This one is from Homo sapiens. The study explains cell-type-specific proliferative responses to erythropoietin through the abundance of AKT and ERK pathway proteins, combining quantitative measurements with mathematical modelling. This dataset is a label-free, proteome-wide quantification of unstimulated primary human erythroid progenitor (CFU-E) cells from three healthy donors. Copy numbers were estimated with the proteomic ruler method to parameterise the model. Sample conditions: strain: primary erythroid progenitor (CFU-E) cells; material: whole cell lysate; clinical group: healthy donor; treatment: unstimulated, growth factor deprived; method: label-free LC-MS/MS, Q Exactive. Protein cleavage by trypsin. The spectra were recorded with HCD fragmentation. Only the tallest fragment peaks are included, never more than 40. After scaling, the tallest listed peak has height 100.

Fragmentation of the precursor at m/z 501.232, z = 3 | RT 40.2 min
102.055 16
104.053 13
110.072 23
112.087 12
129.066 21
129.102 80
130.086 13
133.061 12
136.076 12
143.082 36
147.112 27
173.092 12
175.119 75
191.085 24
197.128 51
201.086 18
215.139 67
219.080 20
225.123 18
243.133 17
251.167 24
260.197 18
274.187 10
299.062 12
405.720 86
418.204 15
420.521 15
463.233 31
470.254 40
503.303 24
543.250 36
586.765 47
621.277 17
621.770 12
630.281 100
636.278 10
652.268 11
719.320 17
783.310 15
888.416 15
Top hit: ELSSC[Carbamidomethyl]DGHDGLRR, 99%
Calculated monoisotopic mass: 1500.6739 Da; Matched intensity: 53%; Backbone bonds with an ion: 7 of 12; From protein: Espin (ESPN, B1AK53); Species: Homo sapiens; Observed mass: 1500.674 Da; Residues the ladder does not order: E1-L2, G7-D9, G10-R12
Assigned peaks:
* 102.06 = a1
* 110.07 = imm H
* 112.09 = imm R-NH3
* 175.12 = y1
* 215.14 = a2
* 225.12 = b2-H2O
* 243.13 = b2
* 251.17 = y4++
* 405.72 = y7++
* 420.52 = y11+++
* 463.23 = y8++
* 543.25 = y9++
* 586.77 = y10++
* 621.28 = y11-H2O++
* 621.77 = y11-NH3++
* 630.28 = y11++